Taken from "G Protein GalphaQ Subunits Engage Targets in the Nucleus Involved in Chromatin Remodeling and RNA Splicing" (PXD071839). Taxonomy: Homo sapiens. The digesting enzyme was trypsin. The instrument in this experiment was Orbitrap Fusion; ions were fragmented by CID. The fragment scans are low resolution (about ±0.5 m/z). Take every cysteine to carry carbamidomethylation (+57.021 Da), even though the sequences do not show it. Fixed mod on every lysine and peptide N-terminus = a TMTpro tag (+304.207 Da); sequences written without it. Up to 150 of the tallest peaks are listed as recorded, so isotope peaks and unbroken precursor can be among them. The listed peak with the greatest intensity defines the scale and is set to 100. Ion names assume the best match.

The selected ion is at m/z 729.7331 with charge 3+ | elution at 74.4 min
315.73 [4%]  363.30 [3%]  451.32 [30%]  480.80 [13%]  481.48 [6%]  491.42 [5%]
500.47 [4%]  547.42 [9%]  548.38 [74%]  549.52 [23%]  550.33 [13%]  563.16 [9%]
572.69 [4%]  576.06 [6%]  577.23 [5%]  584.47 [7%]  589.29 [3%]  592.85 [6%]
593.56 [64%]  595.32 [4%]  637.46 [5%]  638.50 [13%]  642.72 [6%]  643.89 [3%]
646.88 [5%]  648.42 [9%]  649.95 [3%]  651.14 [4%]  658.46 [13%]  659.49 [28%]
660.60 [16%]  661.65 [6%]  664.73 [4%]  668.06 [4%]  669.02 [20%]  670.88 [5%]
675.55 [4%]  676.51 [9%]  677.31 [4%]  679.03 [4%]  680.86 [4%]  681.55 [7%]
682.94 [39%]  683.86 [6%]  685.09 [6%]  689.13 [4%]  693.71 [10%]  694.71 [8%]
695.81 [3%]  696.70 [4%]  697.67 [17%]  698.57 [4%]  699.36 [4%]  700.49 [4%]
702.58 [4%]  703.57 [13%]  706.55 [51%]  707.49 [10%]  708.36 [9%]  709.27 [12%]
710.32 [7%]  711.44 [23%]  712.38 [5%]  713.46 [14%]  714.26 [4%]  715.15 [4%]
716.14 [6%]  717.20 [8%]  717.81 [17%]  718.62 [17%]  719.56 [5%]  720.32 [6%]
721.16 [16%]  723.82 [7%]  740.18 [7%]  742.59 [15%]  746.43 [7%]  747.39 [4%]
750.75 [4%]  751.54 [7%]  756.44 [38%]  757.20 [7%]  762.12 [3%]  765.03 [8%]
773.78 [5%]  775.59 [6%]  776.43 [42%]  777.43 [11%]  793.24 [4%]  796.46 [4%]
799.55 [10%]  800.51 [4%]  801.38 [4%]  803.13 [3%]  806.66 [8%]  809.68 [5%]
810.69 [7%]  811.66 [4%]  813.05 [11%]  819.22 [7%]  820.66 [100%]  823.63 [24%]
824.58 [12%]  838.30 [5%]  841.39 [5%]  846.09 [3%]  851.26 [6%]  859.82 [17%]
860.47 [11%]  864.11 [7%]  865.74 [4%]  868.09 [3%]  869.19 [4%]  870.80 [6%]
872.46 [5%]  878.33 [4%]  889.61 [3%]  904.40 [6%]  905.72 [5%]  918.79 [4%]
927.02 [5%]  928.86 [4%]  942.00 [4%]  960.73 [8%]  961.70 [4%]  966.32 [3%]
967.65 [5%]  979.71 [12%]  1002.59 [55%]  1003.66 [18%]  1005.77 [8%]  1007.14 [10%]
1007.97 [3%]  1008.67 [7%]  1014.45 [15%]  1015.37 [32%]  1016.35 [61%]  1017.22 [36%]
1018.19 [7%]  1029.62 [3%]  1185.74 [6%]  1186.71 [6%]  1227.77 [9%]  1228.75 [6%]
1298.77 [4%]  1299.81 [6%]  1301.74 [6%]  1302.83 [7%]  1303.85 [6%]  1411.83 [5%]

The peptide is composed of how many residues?
Length: 15 residues.

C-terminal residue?
K = lysine.

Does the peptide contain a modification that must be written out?
No, nothing to report.

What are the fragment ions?
451.32 y1
548.38 y2
676.51 y3
823.63 y4
480.80 y5 2+
1185.74 y7
593.56 y7 2+
1411.83 y9
706.55 y9 2+
648.42 b5
776.43 b6
1002.59 b8
1227.77 b10
682.94 b11 2+
756.44 b12 2+
820.66 b13 2+
659.49 y3-NH3
549.52 y2 13C
777.43 b6 13C
824.58 y4 13C
1003.66 b8 13C
1186.71 y7 13C
1228.75 b10 13C

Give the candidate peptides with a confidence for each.
GAGSAQPEPQHFQPK (0.99)

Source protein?
Kinesin-like protein KIF1C (KIF1C, O43896), residues 1042 to 1056.